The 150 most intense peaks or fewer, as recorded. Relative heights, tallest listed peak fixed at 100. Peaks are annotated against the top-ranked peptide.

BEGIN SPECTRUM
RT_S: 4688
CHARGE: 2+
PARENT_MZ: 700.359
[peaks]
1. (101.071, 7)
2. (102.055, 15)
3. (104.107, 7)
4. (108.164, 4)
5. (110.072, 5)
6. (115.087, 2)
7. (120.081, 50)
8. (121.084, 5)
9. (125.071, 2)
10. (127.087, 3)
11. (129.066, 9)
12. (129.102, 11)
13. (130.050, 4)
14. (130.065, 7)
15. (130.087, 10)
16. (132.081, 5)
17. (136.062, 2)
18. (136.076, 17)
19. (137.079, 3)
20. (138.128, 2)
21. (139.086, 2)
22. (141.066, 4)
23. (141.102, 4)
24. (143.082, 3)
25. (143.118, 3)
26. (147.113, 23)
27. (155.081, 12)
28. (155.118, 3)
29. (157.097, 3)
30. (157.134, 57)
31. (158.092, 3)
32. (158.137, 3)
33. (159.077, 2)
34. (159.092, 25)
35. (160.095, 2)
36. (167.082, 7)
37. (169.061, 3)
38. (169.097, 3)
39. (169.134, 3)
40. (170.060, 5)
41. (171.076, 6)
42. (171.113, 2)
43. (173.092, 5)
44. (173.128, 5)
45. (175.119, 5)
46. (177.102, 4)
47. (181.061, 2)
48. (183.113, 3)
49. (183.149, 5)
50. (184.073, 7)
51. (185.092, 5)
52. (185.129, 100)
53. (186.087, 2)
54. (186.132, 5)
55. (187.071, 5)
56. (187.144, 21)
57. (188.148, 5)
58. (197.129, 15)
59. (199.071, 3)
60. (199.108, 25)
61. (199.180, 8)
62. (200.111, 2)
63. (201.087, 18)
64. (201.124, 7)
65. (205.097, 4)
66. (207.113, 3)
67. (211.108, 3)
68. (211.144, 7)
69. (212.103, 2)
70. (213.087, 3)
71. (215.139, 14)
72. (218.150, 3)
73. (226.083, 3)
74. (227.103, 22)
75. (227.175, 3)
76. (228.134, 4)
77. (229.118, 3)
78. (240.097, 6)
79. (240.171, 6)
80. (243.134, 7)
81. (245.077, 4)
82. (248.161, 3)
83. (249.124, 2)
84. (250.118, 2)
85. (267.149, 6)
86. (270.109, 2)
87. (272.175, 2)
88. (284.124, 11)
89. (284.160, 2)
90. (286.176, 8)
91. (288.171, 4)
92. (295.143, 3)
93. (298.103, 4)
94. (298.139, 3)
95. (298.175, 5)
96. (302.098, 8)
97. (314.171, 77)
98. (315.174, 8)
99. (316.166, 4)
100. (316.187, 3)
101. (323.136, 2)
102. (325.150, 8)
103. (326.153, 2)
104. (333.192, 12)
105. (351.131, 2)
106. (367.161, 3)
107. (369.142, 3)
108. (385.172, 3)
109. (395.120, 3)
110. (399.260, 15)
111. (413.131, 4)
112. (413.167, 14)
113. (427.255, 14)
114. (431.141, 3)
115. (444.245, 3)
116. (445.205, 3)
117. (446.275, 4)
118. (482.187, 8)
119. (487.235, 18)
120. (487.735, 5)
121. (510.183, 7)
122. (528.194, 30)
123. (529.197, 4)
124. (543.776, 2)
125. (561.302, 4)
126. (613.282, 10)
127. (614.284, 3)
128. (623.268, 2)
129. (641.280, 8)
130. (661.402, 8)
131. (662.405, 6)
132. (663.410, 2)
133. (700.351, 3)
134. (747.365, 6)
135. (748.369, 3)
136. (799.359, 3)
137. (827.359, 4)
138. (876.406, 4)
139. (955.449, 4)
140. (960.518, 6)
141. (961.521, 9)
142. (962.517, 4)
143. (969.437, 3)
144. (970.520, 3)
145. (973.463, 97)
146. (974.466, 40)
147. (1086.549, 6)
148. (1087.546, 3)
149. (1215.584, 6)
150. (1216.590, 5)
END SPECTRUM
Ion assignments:
147.11 y1
333.19 y2
446.28 y3
561.30 y4
747.37 y6
876.41 y7
973.46 y8
487.24 y8^2+
1086.55 y9
543.78 y9^2+
1215.58 y10
185.13 b2
314.17 b3
427.26 b4
129.10 y1-H2O
130.09 y1-NH3
316.17 y2-NH3
955.45 y8-H2O
157.13 a2
286.18 a3
399.26 a4
159.08 internal-EG-CO
169.06 internal-EG-H2O
173.09 internal-AE-CO
183.15 internal-IP-CO
187.07 internal-EG
199.11 internal-PE-CO
201.09 internal-AE
201.12 internal-DI-CO
211.14 internal-IP
215.14 internal-EI-CO
227.10 internal-PE
229.12 internal-DI
243.13 internal-EI
245.08 internal-ED
284.12 internal-PEG
302.10 internal-GED
413.17 internal-PEGE
431.14 internal-EGED
528.19 internal-PEGED
641.28 internal-PEGEDI
102.06 imm E
159.09 imm W
158.14 a2 13C
160.10 imm W 13C
186.13 b2 13C
200.11 internal-PE-CO 13C
315.17 b3 13C
487.74 y8^2+ 13C
529.20 internal-PEGED 13C
748.37 y6 13C
974.47 y8 13C
1087.55 y9 13C
1216.59 y10 13C
Possible sequences:
* IAEIPEGEDIWK (prob. 0.99)
Mods: none
Formula: C64H98N14O21
Cleavages seen: 9 of 11
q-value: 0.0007

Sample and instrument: Sample: Brugia malayi. The proteins were cleaved with trypsin. MS instrument: Q Exactive | fragmentation: HCD.